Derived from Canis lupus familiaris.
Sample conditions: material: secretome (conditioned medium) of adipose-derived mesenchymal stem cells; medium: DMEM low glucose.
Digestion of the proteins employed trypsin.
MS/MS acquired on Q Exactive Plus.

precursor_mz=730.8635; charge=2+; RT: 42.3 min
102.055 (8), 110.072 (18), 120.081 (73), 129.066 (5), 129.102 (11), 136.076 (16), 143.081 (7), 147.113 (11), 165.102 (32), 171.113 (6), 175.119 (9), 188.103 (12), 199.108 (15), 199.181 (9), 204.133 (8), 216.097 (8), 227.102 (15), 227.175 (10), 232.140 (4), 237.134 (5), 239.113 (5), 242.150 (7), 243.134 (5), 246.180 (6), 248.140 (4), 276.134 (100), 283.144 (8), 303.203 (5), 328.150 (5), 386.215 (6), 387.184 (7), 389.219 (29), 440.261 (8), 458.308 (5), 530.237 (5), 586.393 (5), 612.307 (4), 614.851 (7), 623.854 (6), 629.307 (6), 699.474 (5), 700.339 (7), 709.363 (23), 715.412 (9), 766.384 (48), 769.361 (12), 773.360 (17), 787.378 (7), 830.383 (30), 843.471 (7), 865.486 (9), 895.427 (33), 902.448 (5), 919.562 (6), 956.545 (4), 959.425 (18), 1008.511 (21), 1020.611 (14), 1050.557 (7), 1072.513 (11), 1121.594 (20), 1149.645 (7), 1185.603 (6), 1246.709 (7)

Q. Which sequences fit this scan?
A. FQLLEGPPEAM[+15.9949]GR
Confidence: very strong

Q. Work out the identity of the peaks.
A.
276.134	b2
120.081	imm F
766.384	y8-64
895.427	y9-64
830.383	y8
389.219	b3
709.363	y7-64
1008.511	y10-64
1121.594	y11-64
959.425	y9
773.360	y7
1072.513	y10
175.119	y1
102.055	imm E
387.184	y7^2
1185.603	y11
386.215	y4-64
248.140	a2
232.140	y2
612.307	y6-64

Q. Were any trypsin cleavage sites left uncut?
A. No site was missed.

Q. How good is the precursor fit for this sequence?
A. Calculated m/z: 730.8638; error: -0.3 ppm.

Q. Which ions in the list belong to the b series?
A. b2 and b3.

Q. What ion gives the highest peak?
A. The identity of the m/z 276.134 peak is b2: the first 2 residues (FQ), charge 1+.